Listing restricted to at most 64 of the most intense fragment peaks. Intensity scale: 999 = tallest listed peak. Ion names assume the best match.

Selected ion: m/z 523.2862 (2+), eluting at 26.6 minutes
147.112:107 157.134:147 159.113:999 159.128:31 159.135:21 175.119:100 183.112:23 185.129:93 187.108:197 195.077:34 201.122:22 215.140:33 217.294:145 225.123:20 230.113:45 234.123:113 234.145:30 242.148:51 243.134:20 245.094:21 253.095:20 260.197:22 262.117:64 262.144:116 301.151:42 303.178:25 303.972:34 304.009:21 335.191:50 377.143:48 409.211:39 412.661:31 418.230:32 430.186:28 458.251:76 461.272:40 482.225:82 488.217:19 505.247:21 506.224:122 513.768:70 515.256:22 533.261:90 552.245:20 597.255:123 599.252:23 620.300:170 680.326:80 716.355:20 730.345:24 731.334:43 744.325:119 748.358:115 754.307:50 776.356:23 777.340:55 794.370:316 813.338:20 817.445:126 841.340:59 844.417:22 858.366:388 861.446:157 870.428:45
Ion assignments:
m/z 157.13: a2
m/z 175.12: y1
m/z 185.13: b2
m/z 303.18: y2
m/z 515.26: y4-H2O
m/z 620.30: y5
m/z 730.35: y6-H2O
m/z 731.33: y6-NH3
m/z 748.36: y6
m/z 844.42: y7-NH3
m/z 861.45: y7
Assignment: AILQSTEQR
P(correct): 99%
Chemical formula: C43H76N14O16
Theoretical neutral mass: 1044.5564 Da
Bond coverage: 5 of 8
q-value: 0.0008
Source protein: LRR binding FLII interacting protein 1 (LRRFIP1, A0A3Q1MHP5)
Residues: 547-555
Order not shown by the fragments: A1-I2, S5-E7
Likely also present: SVNFDM[+15.9949]TSK, charge 2, m/z 522.74; its peaks: y1 147.11, b2 187.11, y2 234.15, b3 301.15, y3 335.19, y4 482.23, y5 597.26, y6 744.33, y7 858.37

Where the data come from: Derived from Bos taurus. Sample conditions: material: testes parenchyma. Protease for the digest: trypsin. Recorded with HCD fragmentation (instrument: Q Exactive).